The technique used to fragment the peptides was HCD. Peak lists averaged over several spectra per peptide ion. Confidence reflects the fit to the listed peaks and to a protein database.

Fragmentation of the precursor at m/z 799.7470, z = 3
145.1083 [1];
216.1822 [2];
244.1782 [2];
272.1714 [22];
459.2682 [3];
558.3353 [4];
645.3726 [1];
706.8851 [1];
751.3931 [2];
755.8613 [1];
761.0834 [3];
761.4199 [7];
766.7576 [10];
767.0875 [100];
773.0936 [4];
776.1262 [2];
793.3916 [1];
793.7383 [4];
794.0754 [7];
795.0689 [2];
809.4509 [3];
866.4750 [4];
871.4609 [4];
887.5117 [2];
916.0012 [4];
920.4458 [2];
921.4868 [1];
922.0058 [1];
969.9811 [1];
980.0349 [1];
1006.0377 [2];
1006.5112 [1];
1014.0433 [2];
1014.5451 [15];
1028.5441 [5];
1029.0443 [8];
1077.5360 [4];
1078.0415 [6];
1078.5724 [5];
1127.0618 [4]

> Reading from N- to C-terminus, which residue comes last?
That is arginine (R).

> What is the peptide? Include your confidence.
#1 (itraq4)-VSQVSLESLEK(itraq4)ENVQS(ph)PR | 99%

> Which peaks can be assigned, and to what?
{"prec-H3PO4^3": 767.0875, "y2": 272.1714, "b16-H3PO4^2": 1014.5451, "y17-H3PO4^2 iso1": 1029.0443, "prec-NH3^3": 794.0754, "y17^2 iso1": 1078.0415, "y17-H3PO4^2": 1028.5441, "b4": 558.3353, "b14^2": 916.0012, "y17^2": 1077.5360, "b13^2": 866.4750, "y14-H3PO4^2": 871.4609, "prec-H2O^3": 793.7383, "b3": 459.2682, "b12^2": 809.4509, "b1": 244.1782, "y14^2": 920.4458, "a1": 216.1822, "b7": 887.5117, "whole tag": 145.1083, "y11^2": 755.8613, "y11-H3PO4^2": 706.8851, "b5": 645.3726, "b15^2": 980.0349, "y15^2": 969.9811}

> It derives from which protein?
Nestin (Nes, Q6P5H2), residues 879 to 896.

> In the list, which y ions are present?
y2, y11, y14, y15 and y17.

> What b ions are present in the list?
b1, b3, b4, b5, b7, b12, b13, b14 and b15.